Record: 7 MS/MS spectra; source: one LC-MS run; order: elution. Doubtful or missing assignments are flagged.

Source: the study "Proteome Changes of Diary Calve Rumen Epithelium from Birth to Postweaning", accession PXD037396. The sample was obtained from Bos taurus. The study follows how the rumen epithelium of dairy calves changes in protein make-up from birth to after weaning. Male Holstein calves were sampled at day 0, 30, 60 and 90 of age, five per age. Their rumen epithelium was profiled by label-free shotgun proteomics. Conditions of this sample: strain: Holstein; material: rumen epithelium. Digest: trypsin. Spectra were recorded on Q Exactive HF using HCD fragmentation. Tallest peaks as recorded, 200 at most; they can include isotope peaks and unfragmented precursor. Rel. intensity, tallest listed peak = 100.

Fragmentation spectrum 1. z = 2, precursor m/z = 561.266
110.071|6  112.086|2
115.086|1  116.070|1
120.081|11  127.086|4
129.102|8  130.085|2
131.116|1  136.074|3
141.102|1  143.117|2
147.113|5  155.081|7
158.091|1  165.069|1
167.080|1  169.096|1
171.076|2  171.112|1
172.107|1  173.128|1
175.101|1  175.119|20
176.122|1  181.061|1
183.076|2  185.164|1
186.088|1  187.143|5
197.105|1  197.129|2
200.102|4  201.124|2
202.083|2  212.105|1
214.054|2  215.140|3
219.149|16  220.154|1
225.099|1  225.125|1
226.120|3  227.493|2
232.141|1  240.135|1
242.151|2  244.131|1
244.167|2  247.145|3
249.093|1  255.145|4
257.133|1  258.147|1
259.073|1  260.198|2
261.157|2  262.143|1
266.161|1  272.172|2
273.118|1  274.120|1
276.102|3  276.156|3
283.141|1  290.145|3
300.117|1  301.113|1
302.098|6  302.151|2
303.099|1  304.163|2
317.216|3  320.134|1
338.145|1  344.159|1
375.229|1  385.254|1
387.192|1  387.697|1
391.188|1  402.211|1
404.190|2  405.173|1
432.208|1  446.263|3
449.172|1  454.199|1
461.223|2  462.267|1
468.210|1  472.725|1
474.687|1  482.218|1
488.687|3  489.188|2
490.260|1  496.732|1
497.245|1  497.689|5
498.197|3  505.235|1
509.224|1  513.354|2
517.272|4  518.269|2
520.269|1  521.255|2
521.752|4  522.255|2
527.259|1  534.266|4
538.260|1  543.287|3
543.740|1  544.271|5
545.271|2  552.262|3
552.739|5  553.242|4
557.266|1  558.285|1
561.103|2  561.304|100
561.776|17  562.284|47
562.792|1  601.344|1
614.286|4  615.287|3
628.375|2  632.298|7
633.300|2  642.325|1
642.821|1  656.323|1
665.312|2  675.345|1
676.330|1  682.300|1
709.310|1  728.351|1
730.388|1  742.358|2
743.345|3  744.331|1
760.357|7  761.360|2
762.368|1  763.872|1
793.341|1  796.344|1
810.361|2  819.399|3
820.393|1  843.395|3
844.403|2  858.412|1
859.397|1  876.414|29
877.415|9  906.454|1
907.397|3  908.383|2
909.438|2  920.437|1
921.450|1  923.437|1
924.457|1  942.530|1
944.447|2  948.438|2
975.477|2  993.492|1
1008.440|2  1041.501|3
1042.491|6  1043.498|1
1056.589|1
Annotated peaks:
ion	m/z
y1 +R	175.119
y2 +D	290.145
y3 +N	404.190
y4 +L	517.272
y5 +N[Deamidated]	632.298
y6 +Q	760.357
y7 +M[Oxidation]	907.397
y7++	454.199
y8 +T	1008.440
b2 +LT	215.140
y1-NH3	158.091
y2-NH3	273.118
y5-H2O	614.286
y7-CH4SO	843.395
y8-CH4SO	944.447
b2-H2O	197.129
b3-H2O	344.159
a2	187.143
prec-H2O++	552.262
immonium R-NH3	112.086
y1 isotope	176.122
y5-H2O isotope	615.287
y5 isotope	633.300
y6 isotope	761.360
y6 2nd isotope	762.368
y7-CH4SO isotope	844.403
Likeliest peptide: LTM[Oxidation]QN[Deamidated]LNDR, 0.50; else ITM[Oxidation]QN[Deamidated]LNDR, 0.50

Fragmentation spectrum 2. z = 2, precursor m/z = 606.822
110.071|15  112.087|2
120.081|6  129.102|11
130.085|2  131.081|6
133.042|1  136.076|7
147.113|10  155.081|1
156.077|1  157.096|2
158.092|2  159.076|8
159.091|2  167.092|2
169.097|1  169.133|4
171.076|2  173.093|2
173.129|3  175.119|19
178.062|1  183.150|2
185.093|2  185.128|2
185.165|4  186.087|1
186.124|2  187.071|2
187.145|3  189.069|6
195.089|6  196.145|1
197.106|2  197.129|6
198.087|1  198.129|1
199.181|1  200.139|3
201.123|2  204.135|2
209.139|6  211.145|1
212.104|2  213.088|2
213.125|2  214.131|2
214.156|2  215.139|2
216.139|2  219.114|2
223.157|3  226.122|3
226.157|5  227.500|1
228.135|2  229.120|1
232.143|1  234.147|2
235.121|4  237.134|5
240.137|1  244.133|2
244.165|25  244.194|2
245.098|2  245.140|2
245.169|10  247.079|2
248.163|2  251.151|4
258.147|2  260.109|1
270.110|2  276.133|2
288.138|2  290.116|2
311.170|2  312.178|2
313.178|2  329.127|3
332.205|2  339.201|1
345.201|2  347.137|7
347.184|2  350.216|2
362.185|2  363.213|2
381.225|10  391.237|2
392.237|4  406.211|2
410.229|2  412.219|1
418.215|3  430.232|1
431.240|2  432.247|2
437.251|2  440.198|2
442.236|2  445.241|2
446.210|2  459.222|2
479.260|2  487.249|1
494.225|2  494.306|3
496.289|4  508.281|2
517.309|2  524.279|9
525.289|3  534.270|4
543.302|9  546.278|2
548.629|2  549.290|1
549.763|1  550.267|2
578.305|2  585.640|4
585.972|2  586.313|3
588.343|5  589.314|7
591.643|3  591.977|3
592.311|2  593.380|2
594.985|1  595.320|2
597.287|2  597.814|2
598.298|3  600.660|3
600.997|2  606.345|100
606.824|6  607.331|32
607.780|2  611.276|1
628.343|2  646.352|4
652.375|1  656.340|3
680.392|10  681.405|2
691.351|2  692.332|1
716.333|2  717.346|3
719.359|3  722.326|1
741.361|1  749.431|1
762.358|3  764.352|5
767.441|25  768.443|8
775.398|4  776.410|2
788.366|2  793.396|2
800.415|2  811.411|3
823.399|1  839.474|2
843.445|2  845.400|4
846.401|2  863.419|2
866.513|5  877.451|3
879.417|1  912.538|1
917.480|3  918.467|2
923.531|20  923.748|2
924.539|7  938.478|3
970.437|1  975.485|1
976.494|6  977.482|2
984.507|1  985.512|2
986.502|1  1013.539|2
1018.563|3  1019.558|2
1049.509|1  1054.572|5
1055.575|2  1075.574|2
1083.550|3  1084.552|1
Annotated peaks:
ion	m/z
y1 +K	147.113
y2 +P	244.165
y3 +H	381.225
y4 +I	494.306
y5 +V	593.380
y7 +SS	767.441
y8 +V	866.513
y9 +G	923.531
y10 +M	1054.572
b2 +SA	159.076
b3 +M	290.116
b4 +G	347.137
b5 +V	446.210
y1-H2O	129.102
y1-NH3	130.085
y3-H2O	363.213
y7-H2O	749.431
b4-H2O	329.127
a2	131.081
prec-H2O++	597.814
prec++	606.824
int(MGV)	288.138
int(VIH)	350.216
int(SVIH)	437.251
immonium H	110.071
y7 isotope	768.443
y9 isotope	924.539
y10 isotope	1055.575
Likeliest peptide: SAMGVSSVIHPK, 0.99
Molecular formula: C52H89N15O16S
Calculated monoisotopic mass: 1211.6332 Da
From protein: Oxygen-dependent coproporphyrinogen-III oxidase, mitochondrial (CPOX, E1BKY9)
Residues: 234-245

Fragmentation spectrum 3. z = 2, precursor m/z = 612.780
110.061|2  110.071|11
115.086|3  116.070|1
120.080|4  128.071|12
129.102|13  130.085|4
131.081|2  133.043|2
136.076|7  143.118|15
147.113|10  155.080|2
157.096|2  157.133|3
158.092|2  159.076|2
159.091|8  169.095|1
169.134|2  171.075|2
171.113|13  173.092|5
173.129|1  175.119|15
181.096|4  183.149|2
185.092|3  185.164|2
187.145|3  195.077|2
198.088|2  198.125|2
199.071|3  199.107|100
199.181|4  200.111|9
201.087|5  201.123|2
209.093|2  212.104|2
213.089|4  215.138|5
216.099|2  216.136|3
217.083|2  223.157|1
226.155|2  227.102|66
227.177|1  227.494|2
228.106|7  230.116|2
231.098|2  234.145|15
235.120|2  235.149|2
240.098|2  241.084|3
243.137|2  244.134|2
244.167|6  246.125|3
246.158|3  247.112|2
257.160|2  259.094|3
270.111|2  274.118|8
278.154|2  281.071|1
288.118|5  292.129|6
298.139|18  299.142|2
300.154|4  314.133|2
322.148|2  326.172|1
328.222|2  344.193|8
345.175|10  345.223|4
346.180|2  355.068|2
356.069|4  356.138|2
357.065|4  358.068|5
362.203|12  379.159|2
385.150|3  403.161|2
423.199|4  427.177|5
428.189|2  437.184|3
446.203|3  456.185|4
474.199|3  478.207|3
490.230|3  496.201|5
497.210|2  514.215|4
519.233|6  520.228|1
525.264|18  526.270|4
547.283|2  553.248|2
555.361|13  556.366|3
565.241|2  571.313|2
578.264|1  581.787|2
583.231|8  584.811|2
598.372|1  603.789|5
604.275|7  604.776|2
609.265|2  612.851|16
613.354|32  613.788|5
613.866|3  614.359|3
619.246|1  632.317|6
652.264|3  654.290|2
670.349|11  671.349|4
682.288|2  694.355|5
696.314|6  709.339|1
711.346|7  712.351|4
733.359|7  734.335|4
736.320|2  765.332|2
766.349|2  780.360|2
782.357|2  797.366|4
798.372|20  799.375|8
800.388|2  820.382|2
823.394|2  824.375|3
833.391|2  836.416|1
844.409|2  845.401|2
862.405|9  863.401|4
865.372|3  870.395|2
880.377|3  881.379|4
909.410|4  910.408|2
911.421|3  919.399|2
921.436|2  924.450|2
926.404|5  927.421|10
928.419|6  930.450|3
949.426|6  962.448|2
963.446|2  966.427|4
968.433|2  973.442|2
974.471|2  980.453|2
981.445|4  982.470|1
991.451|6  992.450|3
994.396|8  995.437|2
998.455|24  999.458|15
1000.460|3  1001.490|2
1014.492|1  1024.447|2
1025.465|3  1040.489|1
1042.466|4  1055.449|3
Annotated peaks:
ion	m/z
y1 +K	147.113
y2 +S	234.145
y3 +Q	362.203
y4 +Y	525.264
y5 +W	711.346
y6 +S	798.372
y7 +E	927.421
y8 +A	998.455
b2 +[Delta:H(2)C(2)]-AE	227.102
b3 +A	298.139
b4 +E	427.177
b5 +S	514.215
y1-H2O	129.102
y1-NH3	130.085
y2-H2O	216.136
y3-H2O	344.193
y3-NH3	345.175
y6-H2O	780.360
y7-H2O	909.410
y8-H2O	980.453
b2-H2O	209.093
b5-H2O	496.201
b6-H2O	682.288
a2	199.107
int(EA-CO)	173.092
int(QS-H2O)	198.088
int(ES-H2O)	199.071
int(EA)	201.087
int(QS)	216.099
int(ES)	217.083
int(SW-CO)	246.125
int(AES-H2O)	270.111
int(SW)	274.118
int(AES)	288.118
int(YQ)	292.129
int(YQS)	379.159
int(ESW-H2O)	385.150
int(ESW)	403.161
int(SWY)	437.184
int(AESW)	474.199
int(WYQ)	478.207
int(SWYQ)	565.241
immonium Y	136.076
immonium W	159.091
a2 isotope	200.111
b2 isotope	228.106
y2 isotope	235.149
b3 isotope	299.142
y3-NH3 isotope	346.180
y4 isotope	526.270
y5 isotope	712.351
y6 isotope	799.375
y7-H2O isotope	910.408
y7 isotope	928.419
y8 isotope	999.458
y8 2nd isotope	1000.460
Likeliest peptide: [Delta:H(2)C(2)]-AEAESWYQSK, 0.85
Calculated monoisotopic mass: 1223.5459 Da

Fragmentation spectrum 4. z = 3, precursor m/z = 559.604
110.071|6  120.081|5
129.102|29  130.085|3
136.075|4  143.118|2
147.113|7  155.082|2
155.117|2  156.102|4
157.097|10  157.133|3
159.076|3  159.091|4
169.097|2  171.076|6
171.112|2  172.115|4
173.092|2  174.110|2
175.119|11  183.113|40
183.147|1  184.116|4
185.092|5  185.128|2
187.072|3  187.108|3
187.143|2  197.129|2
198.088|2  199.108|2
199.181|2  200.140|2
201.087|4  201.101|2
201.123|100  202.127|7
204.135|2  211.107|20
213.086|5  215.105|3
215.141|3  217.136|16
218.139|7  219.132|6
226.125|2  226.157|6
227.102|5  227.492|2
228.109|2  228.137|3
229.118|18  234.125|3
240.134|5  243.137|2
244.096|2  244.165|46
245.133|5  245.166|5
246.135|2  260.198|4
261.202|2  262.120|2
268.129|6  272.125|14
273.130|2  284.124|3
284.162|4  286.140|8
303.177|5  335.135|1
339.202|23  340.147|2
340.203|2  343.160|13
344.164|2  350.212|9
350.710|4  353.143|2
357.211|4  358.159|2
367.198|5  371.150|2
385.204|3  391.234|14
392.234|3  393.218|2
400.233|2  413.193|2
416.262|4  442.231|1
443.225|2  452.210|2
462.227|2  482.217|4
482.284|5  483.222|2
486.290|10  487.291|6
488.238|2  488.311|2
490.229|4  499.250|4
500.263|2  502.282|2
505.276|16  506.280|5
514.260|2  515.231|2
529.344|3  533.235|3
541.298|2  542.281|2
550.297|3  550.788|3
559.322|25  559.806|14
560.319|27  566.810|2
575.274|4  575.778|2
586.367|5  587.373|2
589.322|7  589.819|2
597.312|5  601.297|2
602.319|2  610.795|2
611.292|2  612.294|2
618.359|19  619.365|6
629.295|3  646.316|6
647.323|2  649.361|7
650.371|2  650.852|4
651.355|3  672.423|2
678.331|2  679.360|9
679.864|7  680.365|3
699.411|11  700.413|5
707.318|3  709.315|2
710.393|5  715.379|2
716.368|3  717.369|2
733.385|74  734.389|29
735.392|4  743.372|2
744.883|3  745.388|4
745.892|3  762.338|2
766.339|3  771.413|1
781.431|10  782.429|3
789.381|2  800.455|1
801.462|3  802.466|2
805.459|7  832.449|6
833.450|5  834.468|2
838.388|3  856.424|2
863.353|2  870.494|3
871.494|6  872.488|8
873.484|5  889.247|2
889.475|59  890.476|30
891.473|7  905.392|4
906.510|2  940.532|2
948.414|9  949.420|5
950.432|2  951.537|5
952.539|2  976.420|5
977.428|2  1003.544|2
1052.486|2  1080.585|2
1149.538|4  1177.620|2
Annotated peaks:
ion	m/z
y1 +K	147.113
y2 +G	204.135
y4 +PE[Cation:Na]	452.210
y8	838.388
y10 +DV	1052.486
y11 +P	1149.538
y11++	575.274
y12++ +A	610.795
y14+++ +IE	488.238
y15++ +D	789.381
b2 +VD	215.105
y1-H2O	129.102
y1-NH3	130.085
a2	187.108
y11++ isotope	575.778
y12++ isotope	611.292
Likeliest peptide: VDIEAPDVSLEGPEGK + a sodium ion in place of a proton (+21.982 Da) (site open), 0.25

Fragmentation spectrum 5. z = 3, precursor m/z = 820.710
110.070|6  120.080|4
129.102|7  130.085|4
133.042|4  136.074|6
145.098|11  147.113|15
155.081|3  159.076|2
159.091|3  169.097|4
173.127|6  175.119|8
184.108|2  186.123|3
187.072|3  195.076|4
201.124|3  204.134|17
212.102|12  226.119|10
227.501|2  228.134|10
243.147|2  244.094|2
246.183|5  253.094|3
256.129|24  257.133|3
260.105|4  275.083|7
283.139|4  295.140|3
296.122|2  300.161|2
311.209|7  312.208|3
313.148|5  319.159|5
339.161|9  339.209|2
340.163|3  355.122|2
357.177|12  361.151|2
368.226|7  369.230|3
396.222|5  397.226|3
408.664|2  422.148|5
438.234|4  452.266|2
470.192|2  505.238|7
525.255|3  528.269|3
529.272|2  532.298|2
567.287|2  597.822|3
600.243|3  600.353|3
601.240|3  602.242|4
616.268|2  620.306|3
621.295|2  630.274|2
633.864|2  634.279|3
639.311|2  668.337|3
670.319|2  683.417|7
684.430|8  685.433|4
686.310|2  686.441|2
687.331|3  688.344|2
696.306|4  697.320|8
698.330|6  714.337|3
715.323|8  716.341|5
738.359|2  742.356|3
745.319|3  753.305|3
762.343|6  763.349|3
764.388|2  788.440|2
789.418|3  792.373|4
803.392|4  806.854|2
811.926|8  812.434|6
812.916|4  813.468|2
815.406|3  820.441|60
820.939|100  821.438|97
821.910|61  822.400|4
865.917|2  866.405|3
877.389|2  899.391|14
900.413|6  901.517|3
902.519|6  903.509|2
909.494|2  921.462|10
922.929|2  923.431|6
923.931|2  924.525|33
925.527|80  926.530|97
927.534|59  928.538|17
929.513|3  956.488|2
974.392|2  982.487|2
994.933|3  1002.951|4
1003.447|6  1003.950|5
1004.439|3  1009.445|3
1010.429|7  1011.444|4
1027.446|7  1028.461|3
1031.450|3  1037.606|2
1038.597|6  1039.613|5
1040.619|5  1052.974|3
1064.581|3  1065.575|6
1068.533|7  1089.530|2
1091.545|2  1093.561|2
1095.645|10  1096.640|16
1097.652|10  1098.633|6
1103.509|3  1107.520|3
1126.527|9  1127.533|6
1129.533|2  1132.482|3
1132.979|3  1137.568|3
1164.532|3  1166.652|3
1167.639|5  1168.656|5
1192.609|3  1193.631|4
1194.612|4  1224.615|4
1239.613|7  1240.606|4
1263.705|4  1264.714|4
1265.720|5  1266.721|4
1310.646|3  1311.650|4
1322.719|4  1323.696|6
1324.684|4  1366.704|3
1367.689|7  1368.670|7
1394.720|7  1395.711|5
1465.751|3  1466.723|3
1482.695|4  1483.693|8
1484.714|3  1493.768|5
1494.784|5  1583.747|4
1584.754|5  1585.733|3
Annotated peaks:
ion	m/z
y1 +K	147.113
y2 +G	204.134
y3 +D	319.159
y4 +W	505.238
y5 +E	634.279
y6 +Q	762.343
y7 +H	899.391
y8 +Q	1027.446
y9 +V	1126.527
y10 +L	1239.613
y10++	620.306
y11 +A	1310.646
y12 +G	1367.689
y13 +D	1482.695
y14 +T	1583.747
y14++	792.373
y15++ +F	865.917
y16++ +N	922.929
y17++ +C[Carbamidomethyl]	1002.951
b2 +[Delta:H(2)C(2)]-TQ	256.129
b3 +T	357.177
b5 +VC[Carbamidomethyl]	616.268
b7 +NF	877.389
y1-H2O	129.102
y1-NH3	130.085
y2-H2O	186.123
y6-NH3	745.319
y8-H2O	1009.445
y8-NH3	1010.429
b3-H2O	339.161
b4-H2O	438.234
b10-H2O	1132.482
a2	228.134
int(DGA)	244.094
int(TVC[Carbamidomethyl])	361.151
int(C[Carbamidomethyl]NF)	422.148
immonium H	110.070
immonium F	120.080
immonium C(cam)	133.042
immonium W	159.091
b2 isotope	257.133
b3-H2O isotope	340.163
y6 isotope	763.349
y17++ isotope	1003.447
y17++ 2nd isotope	1003.950
y9 isotope	1127.533
y10 isotope	1240.606
y11 isotope	1311.650
y14 isotope	1584.754
Likeliest peptide: [Delta:H(2)C(2)]-TQTVC[Carbamidomethyl]NFTDGALVQHQEWDGK, 0.85
Calculated monoisotopic mass: 2459.1176 Da
From protein: Fatty acid-binding protein 5 (FABP5, P55052)
Residues: 83-103

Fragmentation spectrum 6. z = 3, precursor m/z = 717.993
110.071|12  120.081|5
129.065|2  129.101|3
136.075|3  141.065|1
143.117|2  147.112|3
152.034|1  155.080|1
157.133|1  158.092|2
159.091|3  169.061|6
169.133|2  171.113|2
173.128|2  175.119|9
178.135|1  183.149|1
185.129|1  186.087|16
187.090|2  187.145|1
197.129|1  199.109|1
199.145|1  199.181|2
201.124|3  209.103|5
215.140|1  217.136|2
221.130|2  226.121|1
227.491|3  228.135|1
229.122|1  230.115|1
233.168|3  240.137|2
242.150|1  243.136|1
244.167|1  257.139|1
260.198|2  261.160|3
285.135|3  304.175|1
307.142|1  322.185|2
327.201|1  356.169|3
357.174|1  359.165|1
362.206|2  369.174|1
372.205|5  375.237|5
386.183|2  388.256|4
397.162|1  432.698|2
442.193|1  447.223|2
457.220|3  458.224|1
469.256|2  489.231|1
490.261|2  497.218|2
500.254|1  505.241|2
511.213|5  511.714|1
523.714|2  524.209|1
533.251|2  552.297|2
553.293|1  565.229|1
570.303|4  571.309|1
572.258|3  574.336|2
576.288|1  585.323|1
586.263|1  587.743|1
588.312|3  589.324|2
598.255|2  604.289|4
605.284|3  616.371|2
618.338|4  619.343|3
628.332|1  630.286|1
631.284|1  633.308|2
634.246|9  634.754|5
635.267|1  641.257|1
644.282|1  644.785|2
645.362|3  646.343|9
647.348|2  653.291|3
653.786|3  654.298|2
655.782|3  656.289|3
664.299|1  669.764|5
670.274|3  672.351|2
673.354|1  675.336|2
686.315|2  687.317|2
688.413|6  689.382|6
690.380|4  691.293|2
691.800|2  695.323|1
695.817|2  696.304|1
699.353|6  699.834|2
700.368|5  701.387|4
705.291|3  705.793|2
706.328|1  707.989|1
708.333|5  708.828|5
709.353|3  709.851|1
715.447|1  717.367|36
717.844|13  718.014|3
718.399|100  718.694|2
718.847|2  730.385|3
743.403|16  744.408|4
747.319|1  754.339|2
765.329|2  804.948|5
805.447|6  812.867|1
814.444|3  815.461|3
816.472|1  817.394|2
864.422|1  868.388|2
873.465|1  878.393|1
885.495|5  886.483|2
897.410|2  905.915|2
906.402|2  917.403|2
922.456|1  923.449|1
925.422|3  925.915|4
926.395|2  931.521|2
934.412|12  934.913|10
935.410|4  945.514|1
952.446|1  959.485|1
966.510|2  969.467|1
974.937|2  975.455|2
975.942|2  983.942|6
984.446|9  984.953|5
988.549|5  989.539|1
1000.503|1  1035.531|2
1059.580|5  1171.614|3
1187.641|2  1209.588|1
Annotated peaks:
ion	m/z
y1 +R	175.119
y3 +LS	375.237
y4 +D	490.261
y5 +V	589.324
y6 +G	646.343
y7 +P	743.403
y7++	372.205
y8 +A	814.444
y10 +DA	1000.503
y18++	934.412
y19++ +V	983.942
b2 +GQ	186.087
y6-H2O	628.332
y16-H2O++	868.388
y19-H2O++	974.937
b2-NH3	169.061
a2	158.092
int(INV)	327.201
int(PGVD)	369.174
b2 isotope	187.090
y6 isotope	647.348
y7 isotope	744.408
y18++ isotope	934.913
y18++ 2nd isotope	935.410
y19++ isotope	984.446
y19++ 2nd isotope	984.953
Likeliest peptide: GQVGGEINVEMDAAPGVDLSR, carrying a calcium ion in place of two protons (+37.947 Da) at an undetermined site, 0.90

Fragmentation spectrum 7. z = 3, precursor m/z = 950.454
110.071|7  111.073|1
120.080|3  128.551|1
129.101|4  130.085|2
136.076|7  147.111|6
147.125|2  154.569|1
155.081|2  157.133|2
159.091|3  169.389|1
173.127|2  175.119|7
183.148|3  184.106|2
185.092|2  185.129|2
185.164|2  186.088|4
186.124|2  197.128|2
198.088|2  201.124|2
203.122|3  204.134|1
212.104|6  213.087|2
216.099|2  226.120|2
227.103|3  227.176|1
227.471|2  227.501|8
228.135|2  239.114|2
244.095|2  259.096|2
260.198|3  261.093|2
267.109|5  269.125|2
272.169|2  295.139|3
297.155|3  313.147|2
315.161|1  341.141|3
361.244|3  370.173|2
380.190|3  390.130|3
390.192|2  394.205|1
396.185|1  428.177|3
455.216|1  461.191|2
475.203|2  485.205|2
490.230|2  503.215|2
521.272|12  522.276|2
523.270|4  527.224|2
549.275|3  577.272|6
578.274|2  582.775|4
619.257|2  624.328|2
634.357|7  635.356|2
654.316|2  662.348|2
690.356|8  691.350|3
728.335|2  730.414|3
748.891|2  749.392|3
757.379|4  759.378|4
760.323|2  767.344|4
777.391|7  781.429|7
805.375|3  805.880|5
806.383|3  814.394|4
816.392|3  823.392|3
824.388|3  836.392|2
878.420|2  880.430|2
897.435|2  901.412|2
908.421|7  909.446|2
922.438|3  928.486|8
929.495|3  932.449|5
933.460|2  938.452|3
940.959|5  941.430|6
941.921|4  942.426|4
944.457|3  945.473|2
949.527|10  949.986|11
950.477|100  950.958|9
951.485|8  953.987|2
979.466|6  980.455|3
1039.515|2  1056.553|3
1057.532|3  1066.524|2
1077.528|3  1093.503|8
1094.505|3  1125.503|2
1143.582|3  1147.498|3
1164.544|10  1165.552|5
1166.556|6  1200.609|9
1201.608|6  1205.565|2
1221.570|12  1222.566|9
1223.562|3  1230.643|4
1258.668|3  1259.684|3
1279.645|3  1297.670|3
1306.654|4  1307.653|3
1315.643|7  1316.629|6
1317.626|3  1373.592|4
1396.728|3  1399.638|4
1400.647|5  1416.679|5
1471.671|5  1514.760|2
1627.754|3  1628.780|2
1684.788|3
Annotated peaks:
ion	m/z
y1 +K	147.111
y2 +I	260.198
y3 +T	361.244
y4 +C[Carbamidomethyl]	521.272
y5 +I	634.357
y6 +F	781.429
y7 +F	928.486
y8 +Q	1056.553
y9 +S	1143.582
y10 +G	1200.609
y11 +N[Deamidated]	1315.643
y12 +T	1416.679
y14 +PN	1627.754
y14++	814.394
y15 +G	1684.788
y16++ +A	878.420
b2 +HE	267.109
b6	577.272
b7 +L	690.356
b8 +S	777.391
b9 +M	908.421
b10 +A	979.466
b10++	490.230
b11 +N	1093.503
b12 +A	1164.544
b12++	582.775
b13 +G	1221.570
b16++ +PNT	767.344
y1-H2O	129.101
y1-NH3	130.085
y8-NH3	1039.515
y12-NH3	1399.638
y14-H2O++	805.375
y14-NH3++	805.880
y23-H2O++	1205.565
b8-H2O	759.378
b8-H2O++	380.190
b12-NH3	1147.498
a2	239.114
a6	549.275
a8	749.392
a9	880.430
prec-NH3+++	944.457
int(GP)	155.081
int(LS-CO)	173.127
int(PN-CO)	184.106
int(AN)	186.088
int(NT-H2O)	198.088
int(LS)	201.124
int(PN)	212.104
int(NT)	216.099
int(AGP)	226.120
int(GPN)	269.125
int(PNT-H2O)	295.139
int(PNT)	313.147
int(GPNT)	370.173
int(PNTN[Deamidated])	428.177
immonium H	110.071
immonium F	120.080
immonium H isotope	111.073
y4 isotope	522.276
b6 isotope	578.274
y5 isotope	635.356
y14-NH3++ isotope	806.383
y7 isotope	929.495
b11 isotope	1094.505
b12 isotope	1165.552
b12 2nd isotope	1166.556
y10 isotope	1201.608
b13 isotope	1222.566
b13 2nd isotope	1223.562
y12-NH3 isotope	1400.647
Likeliest peptide: HEGPGVLSMANAGPNTN[Deamidated]GSQFFIC[Carbamidomethyl]TIK via the M+1 peak, 0.90
Molecular formula: C123H190N34O40S2
Calculated monoisotopic mass: 2847.3320 Da
From protein: Peptidyl-prolyl cis-trans isomerase F, mitochondrial (PPIF, P30404)
Residues: 135-161